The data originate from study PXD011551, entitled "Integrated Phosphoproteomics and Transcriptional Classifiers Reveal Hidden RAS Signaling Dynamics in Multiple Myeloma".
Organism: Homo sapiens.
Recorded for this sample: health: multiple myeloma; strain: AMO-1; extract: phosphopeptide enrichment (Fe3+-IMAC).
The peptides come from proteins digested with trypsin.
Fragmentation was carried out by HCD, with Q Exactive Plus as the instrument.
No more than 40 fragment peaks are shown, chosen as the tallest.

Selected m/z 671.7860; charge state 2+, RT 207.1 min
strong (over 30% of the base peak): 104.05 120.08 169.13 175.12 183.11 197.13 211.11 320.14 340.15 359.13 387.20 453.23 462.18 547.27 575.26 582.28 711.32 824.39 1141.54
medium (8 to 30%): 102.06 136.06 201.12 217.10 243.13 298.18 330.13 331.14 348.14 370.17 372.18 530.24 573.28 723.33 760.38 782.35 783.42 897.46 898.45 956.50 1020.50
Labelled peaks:
175.12 → y1 +R
387.20 → y3 +PD
573.28 → y4 +W
783.42 → y6 +LP
897.46 → y7 +N
370.17 → y3-17
348.14 → b3-98
462.18 → b4-98
575.26 → b5-98
104.05 → immonium M
120.08 → immonium F
Top hit: MS[Phospho]FNLPWPDR, 99%
Modified residues: phosphorylation on S2
Calculated monoisotopic mass: 1341.5577 Da
Error: -0.2 ppm
Explained intensity: 35%
Backbone bonds with an ion: 5 of 9
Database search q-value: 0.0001
Protein's organism: Homo sapiens
Residues the ladder does not order: M1-F3, L5-P6, P8-D9